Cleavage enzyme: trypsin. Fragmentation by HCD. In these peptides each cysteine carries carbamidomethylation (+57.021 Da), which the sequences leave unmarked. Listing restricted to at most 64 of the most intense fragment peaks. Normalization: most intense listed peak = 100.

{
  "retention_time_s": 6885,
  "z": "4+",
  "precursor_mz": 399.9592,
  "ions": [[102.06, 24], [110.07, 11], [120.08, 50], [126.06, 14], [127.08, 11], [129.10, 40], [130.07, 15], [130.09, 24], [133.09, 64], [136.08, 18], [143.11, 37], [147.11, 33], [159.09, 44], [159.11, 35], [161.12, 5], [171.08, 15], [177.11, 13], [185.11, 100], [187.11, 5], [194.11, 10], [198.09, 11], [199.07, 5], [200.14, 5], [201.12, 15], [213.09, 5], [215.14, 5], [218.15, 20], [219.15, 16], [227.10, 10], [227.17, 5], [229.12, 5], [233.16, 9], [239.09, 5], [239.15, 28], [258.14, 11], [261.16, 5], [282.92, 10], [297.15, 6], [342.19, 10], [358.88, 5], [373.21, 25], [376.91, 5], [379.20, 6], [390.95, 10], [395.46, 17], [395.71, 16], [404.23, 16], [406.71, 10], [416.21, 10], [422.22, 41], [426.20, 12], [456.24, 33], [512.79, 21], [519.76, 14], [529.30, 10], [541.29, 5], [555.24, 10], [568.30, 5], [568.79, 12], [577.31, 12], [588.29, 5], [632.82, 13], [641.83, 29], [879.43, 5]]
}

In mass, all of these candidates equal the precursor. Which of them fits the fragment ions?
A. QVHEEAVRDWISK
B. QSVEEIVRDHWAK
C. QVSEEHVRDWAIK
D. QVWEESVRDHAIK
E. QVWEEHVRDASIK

QSVEEIVRDHWAK, labeled B.

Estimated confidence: very high, 99%
Identified fragments: immonium E (102.06) | immonium H (110.07) | y_1-H2O (129.10) | y_1-NH3 (130.09) | y_1 (147.11) | immonium W (159.09) | y_3-NH3^2 (194.11) | b_2-H2O (198.09) | b_2-NH3 (199.07) | y_2-H2O (200.14) | y_2-NH3 (201.12) | y_2 (218.15) | b_3-H2O (297.15) | y_8^3 (342.19) | precursor-H2O^4 (395.46) | precursor-NH3^4 (395.71) | y_3 (404.23) | y_6^2 (406.71) | b_4-H2O (426.20) | y_7^2 (456.24) | y_8^2 (512.79) | b_9-H2O^2 (519.76) | y_4 (541.29) | b_5-H2O (555.24) | y_9-H2O^2 (568.30) | y_9-NH3^2 (568.79) | y_9^2 (577.31) | b_10-H2O^2 (588.29) | y_10-H2O^2 (632.82) | y_10^2 (641.83)